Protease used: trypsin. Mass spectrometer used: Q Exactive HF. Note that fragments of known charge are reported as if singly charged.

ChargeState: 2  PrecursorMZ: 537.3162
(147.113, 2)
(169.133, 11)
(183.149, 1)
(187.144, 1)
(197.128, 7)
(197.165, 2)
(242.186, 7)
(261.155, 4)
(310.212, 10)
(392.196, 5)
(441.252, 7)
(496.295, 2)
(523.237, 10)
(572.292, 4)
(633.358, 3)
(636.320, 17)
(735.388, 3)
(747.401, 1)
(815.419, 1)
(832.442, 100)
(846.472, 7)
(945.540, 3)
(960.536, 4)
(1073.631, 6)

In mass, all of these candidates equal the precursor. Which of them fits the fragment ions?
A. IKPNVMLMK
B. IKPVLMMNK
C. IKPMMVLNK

IKPVLMMNK (B).

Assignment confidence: 0.99
Annotated peaks: y1 147.113, internal PV-CO 169.133, internal PV 197.128, b2 242.186, y2 261.155, internal PVL 310.212, y3 392.196, internal PVLM 441.252, y4 523.237, internal PVLMM 572.292, y5 636.320, y6 735.388, y7-NH3 815.419, y7 832.442, y8 960.536